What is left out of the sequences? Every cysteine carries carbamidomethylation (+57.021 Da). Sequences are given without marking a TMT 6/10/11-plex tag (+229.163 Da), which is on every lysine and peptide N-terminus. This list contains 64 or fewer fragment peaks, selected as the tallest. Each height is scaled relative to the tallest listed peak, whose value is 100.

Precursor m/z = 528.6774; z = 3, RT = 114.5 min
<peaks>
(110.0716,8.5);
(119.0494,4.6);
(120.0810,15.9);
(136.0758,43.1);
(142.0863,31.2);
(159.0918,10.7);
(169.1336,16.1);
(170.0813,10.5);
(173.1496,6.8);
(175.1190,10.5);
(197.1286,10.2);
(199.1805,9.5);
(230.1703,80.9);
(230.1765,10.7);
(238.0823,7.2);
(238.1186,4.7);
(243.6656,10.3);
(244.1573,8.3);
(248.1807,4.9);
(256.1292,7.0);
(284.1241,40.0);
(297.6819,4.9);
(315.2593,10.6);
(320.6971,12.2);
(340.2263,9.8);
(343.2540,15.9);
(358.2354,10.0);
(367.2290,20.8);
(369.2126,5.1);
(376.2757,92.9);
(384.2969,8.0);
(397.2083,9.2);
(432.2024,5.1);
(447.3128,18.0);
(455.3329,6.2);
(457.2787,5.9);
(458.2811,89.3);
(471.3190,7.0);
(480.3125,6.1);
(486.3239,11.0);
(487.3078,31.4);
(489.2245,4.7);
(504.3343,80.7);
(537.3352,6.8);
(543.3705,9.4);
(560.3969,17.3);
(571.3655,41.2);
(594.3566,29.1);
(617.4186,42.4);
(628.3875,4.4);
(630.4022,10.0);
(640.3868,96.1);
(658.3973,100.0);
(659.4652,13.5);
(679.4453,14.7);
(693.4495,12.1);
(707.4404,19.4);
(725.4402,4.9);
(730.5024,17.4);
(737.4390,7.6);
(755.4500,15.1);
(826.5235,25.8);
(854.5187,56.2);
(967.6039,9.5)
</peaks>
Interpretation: IDISPVLLQK, almost certain, 99%
PTMs: only the fixed ones | Theoretical neutral mass: 1583.0064 Da | Bond coverage: 9 of 9 | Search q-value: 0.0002 | Organism: Homo sapiens | Order not fixed by the main ion series: none
Fragment annotation: y1 376.2757, y2 504.3343, y3 617.4186, y4 730.5024, b1 343.2540, b2 458.2811, b3 571.3655, b4 658.3973, b5 755.4500, b6 854.5187, b7 967.6039, y2-H2O 486.3239, y2-NH3 487.3078, y2-NH3++ 244.1573, b4-H2O 640.3868, b5-H2O 737.4390, a1 315.2593, a3 543.3705, a4 630.4022, a6 826.5235, PV-CO internal 169.1336, PV internal 197.1286, whole tag 230.1703

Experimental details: This one is from Homo sapiens. Sample details: run type: fraction series; material: cells; fraction: 6. Digestion protease: trypsin. Acquisition: HCD on Q Exactive HF.